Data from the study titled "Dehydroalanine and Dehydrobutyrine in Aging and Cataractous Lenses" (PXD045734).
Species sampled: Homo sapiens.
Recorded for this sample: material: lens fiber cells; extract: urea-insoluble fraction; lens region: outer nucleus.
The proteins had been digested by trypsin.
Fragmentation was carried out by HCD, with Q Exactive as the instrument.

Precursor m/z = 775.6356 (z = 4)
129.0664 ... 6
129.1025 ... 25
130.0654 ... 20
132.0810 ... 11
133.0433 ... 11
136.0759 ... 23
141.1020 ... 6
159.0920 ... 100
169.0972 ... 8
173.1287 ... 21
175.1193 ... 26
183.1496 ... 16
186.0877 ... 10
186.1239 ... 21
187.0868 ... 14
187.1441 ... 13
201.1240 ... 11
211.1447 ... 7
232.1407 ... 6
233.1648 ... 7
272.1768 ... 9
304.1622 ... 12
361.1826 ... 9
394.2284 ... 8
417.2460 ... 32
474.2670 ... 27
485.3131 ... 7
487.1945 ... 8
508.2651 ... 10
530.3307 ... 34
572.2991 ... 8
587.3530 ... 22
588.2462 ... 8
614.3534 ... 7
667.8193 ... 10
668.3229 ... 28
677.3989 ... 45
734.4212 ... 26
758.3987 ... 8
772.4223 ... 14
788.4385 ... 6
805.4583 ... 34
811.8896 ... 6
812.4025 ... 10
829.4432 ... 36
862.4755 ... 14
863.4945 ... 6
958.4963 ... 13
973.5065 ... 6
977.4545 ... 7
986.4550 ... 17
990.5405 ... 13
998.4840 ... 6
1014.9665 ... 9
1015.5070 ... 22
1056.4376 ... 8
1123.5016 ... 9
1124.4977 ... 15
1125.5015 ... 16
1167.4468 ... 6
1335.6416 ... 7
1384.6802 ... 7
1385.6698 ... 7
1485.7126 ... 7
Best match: SLK[+57.0215]VESGAWIGYEHTSFC[+57.0215]GQQFILER
Posterior probability: 50%
Close rivals: [+57.0215]-SLKVESGAWIGYEHTSFC[+57.0215]GQQFILER, 20%; another sequence or form, 30%
The doubt is over which residue is modified.
Neutral mass: 3098.513 Da
Fragment matches, taking the likeliest candidate:
GA internal 129.0664
imm. C(cam) 133.0433
imm. Y 136.0759
imm. W 159.0920
a2 173.1287
y1 175.1193
GQ internal 186.0877
b2 201.1240
y2 304.1622
y6-H2O++ 394.2284
y3 417.2460
b4 485.3131
GYEH internal 487.1945
b9++ 508.2651
y4 530.3307
b5 614.3534
y5 677.3989
b7 758.3987
y6-NH3 788.4385
y6 805.4583
y13++ 811.8896
b8 829.4432
y8-NH3 973.5065
y16-H2O++ 977.4545
y16++ 986.4550
y8 990.5405
y11 1384.6802
y12 1485.7126